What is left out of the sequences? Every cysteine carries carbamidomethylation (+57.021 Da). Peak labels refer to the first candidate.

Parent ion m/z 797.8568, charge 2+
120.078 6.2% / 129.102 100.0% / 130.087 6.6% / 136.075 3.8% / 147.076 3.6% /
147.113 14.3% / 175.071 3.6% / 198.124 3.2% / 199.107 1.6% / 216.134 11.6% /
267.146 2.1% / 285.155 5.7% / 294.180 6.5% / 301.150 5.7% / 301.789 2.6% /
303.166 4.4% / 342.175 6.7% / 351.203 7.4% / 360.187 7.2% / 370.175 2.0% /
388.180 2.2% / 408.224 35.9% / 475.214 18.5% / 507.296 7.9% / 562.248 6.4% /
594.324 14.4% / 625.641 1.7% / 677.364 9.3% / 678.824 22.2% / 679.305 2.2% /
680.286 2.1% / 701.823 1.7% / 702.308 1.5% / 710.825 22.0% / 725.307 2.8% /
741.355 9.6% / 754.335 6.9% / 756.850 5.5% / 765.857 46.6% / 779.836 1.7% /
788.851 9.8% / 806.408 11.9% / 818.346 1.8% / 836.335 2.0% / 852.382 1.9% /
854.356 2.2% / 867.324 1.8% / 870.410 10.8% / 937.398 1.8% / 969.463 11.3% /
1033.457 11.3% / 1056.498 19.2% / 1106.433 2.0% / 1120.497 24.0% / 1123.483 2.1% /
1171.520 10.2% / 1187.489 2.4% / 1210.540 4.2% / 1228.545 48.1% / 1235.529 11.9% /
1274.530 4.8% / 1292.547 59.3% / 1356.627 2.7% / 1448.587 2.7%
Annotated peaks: Imm-F (120.08), y1-18 (129.10), y1-17 (130.09), Imm-Y (136.08), a2 (147.08), y1 (147.11), b2 (175.07), internal-SK-18 (198.12), internal-SK (216.13), b3-18 (285.16), y2 (294.18), internal-KGD (301.15), b3 (303.17), b4-18 (342.18), y3 (351.20), b4 (360.19), internal-SKGD (388.18), y4 (408.22), b5 (475.21), y5 (507.30), b6 (562.25), y6 (594.32), y7-64 (677.36), y13-64^2+ (678.82), y13-18^2+ (701.82), y13-17^2+ (702.31), y13^2+ (710.83), b7 (725.31), y7 (741.36), y14^2+ (754.34), parent-64^2+ (765.86), parent-18^2+ (788.85), y8-64 (806.41), b8-18 (836.34), y8-18 (852.38), b8 (854.36), y8 (870.41), y9-64 (969.46), y9 (1033.46), y10-64 (1056.50), y10 (1120.50), b11-64 (1123.48), y11-64 (1171.52), b11 (1187.49), y12-64 (1228.55), y11 (1235.53), y12-18 (1274.53), y12 (1292.55), b14 (1448.59)
Likeliest peptide: SSKGDSYEM(ox)SVGGFK - 99%
Modified residues: oxidation on M9
Formula: C67H103N17O26S
Intensity explained: 95%
Cleavages seen: 14 of 14
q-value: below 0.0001
Organism: Sordaria macrospora
Neutral mass: 1593.699 Da

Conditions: Organism: Sordaria macrospora. Protease used: trypsin.